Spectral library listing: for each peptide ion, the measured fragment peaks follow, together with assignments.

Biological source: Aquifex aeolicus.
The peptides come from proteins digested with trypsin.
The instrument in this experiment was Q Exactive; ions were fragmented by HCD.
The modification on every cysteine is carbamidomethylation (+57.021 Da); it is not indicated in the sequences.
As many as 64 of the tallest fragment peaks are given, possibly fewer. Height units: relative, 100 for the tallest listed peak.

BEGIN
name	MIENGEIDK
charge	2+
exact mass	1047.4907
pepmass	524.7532
# MZ;Intensity;assignment
172.07;2;internal-NG
172.12;27;
177.86;1;
187.07;4;internal-GE
187.14;1;
199.07;1;
204.13;2;
209.14;3;
213.16;1;
215.14;3;internal-IE-28
217.14;100;a2
226.08;1;internal-EN-18
226.15;3;
227.10;1;
235.14;4;
243.13;3;internal-IE
244.09;2;internal-EN
244.17;18;
245.13;14;b2
247.11;5;
260.20;1;
262.14;13;y2
299.06;2;
301.06;4;
301.11;4;internal-ENG
302.06;5;
303.06;3;
375.22;9;y3
385.13;1;
395.12;3;
412.15;6;
413.13;3;
429.17;1;
430.16;7;internal-ENGE
466.17;1;
497.23;1;
504.26;2;y4
506.23;1;
508.21;2;
515.25;1;
521.20;1;
529.23;1;
543.24;2;
544.32;2;
561.29;9;y5
588.26;1;
591.32;2;
658.29;2;
675.33;19;y6
705.32;1;
706.28;4;
733.33;3;
734.35;2;
769.34;2;
786.36;18;y7-18
804.37;67;y7
806.33;25;
815.34;1;
820.35;2;
834.42;2;
917.46;19;y8
918.47;7;
927.45;1;
934.40;4;
END
Conf.: confident

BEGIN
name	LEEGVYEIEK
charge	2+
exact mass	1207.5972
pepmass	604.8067
# MZ;Intensity;assignment
183.11;5;
187.07;4;internal-EG
197.13;7;
200.14;12;
201.12;9;
202.09;3;
207.11;3;
215.14;100;a2
228.14;5;
240.13;5;
241.08;5;internal-EE-18
243.13;68;b2
258.14;11;y2-18
259.09;7;internal-EE
265.12;29;
276.15;11;y2
285.16;3;
286.14;4;internal-EGV
293.11;34;
310.18;8;
316.11;3;internal-EEG
363.17;4;
369.18;6;
372.18;7;b3
389.24;22;y3
397.17;5;
406.20;8;internal-YEI
421.21;7;
422.16;8;
429.20;3;b4
431.19;4;
438.23;4;
449.20;6;internal-EGVY
500.27;6;y4-18
509.27;9;
518.28;17;y4
528.26;3;b5
535.24;3;
550.25;4;
560.24;9;
562.28;3;
578.24;10;
663.34;5;y5-18
672.34;11;
681.35;43;y5
691.33;6;b6
711.38;4;
762.42;3;
780.41;7;y6
785.42;7;
786.42;7;
810.45;4;
820.37;3;b7
837.43;44;y7
914.46;14;
915.46;14;
948.47;15;y8-18
966.48;79;y8
977.48;3;
978.49;6;
980.55;8;
1043.50;5;
1077.51;8;y9-18
1095.52;25;y9
END
Conf.: confident

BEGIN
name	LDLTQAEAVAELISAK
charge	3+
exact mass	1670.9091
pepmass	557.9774
# MZ;Intensity;assignment
155.08;5;
171.11;12;internal-AV
173.09;12;internal-AE-28
173.13;8;
183.11;8;
183.15;6;
201.09;30;internal-AE
201.12;16;a2
215.14;9;internal-LT
218.15;13;y2
229.12;24;b2
230.11;11;internal-TQ
243.13;8;internal-EL
272.12;6;internal-AEA
300.16;8;internal-EAV
301.15;7;internal-TQA
305.18;52;y3
312.16;5;internal-DLT-18
314.17;17;internal-AEL
329.15;5;internal-QAE
330.17;5;internal-DLT
342.21;8;b3
343.20;5;internal-LTQ
371.19;5;internal-AEAV
386.20;6;
390.17;5;
418.27;27;y4
421.72;6;
425.24;9;b4-18
435.72;10;
440.21;5;
443.25;7;b4
454.23;5;
458.23;5;
489.24;5;
503.25;5;
514.29;5;
529.26;7;
531.35;29;y5
553.30;7;b5-18
571.31;13;b5
602.32;8;
614.33;5;
624.34;7;b6-18
625.33;6;b6-17
642.35;15;b6
660.39;41;y6
676.36;6;
713.41;6;
729.34;7;
731.43;100;y7
753.38;5;b7-18
771.39;14;b7
787.40;11;
824.41;11;b8-18
830.50;28;y8
842.42;17;b8
870.43;18;
888.44;10;
901.54;23;y9
902.53;11;
941.50;6;b9
1030.58;7;y10
1101.62;6;y11
END
Conf.: confident